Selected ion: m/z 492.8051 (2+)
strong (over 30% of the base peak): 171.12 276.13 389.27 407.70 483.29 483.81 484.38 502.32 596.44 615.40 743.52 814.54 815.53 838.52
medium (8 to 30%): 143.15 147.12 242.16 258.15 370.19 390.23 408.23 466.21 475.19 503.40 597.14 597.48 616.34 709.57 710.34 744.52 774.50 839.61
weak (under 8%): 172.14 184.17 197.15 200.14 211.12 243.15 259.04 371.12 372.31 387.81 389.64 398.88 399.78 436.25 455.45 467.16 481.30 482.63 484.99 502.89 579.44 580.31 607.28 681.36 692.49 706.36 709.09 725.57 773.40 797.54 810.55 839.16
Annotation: y(1) = 147.12, y(2) = 276.13, y(3) = 389.27, y(4) = 502.32, y(5) = 615.40, y(6) = 743.52, y(7) = 814.54, y(7)++ = 407.70, b(2) = 171.12, b(3) = 242.16, b(4) = 370.19, b(5) = 483.29, b(6) = 596.44, b(7) = 709.57, b(8) = 838.52, y(2)-H2O = 258.15, y(7)-NH3 = 797.54, b(5)-NH3 = 466.21, b(6)-NH3 = 579.44, b(7)-NH3 = 692.49, a(2) = 143.15, a(8) = 810.55, precursor-H2O++ = 483.81, b(4) isotope = 371.12, y(5) isotope = 616.34, y(6) isotope = 744.52, y(7) isotope = 815.53
Interpretation: GLAQLLLEK, probability 0.99
Molecular formula: C45H81N11O13 | Matched intensity: 76% | Protein match: AAA+ ATPase domain-containing protein (AB1Y20_008392, A0AB34ITP7) | Protein positions: 701-709 | Organism: Prymnesium parvum | Measured neutral mass: 983.596 Da | Order not fixed by the main ion series: G1-L2

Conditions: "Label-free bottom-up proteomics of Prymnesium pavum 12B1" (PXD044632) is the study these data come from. Organism(s): Prymnesium parvum. Experimental condition: strain: 12B1; material: lyophilized cell pellet; extract: tryptic peptides (urea/SDS lysate). The digesting enzyme was trypsin. Spectra were recorded on Orbitrap Fusion using CID fragmentation. Fragment m/z values are accurate only to about 0.5.